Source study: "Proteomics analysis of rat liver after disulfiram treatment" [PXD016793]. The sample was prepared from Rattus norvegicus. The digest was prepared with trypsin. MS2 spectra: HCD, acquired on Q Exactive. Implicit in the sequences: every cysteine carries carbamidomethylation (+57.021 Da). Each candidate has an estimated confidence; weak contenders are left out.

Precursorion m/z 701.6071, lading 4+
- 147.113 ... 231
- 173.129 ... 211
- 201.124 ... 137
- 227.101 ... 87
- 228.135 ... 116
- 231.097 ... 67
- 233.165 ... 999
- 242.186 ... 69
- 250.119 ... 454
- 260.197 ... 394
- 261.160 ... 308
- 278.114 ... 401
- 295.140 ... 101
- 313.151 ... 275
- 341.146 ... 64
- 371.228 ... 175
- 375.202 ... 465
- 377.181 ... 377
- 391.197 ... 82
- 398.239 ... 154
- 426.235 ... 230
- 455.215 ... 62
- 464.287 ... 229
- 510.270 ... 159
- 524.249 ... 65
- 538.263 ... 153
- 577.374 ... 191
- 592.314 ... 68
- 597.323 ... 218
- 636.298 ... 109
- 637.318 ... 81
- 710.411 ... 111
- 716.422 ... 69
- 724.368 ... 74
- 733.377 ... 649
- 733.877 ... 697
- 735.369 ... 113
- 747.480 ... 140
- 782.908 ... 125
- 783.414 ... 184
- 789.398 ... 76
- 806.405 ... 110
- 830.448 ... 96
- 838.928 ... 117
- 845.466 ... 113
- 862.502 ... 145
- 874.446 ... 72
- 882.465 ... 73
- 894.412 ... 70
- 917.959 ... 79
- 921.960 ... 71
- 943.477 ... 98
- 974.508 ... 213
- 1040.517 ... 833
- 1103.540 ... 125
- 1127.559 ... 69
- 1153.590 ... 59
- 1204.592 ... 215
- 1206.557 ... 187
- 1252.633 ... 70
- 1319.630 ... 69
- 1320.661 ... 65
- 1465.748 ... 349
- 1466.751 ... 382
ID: KIEPELDGSSAVTSHDSSTN[Deamidated]GLIGFIK
Probability: 98%
Calculated monoisotopic mass: 2802.3923 Da; Matched intensity: 21%; Cleavages seen: 16 of 26; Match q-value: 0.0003; Neutral mass: 2802.399 Da; Order not shown by the fragments: K1-I2, P4-E5, D7-G8, T13-H15, D16-T19, G21-L22, G24-F25
Annotation: y1 (147.113), b2 (242.186), y2 (260.197), b3 (371.228), int. PELD (455.215), y4 (464.287), y5 (577.374), b5 (597.323), b6 (710.411), y7 (747.480), y15^2 (789.398), y16^2 (838.928), y8-NH3 (845.466), y8 (862.502), y17^2 (874.446), b8 (882.465), y18^2 (917.959), b11 (1127.559), y12 (1252.633)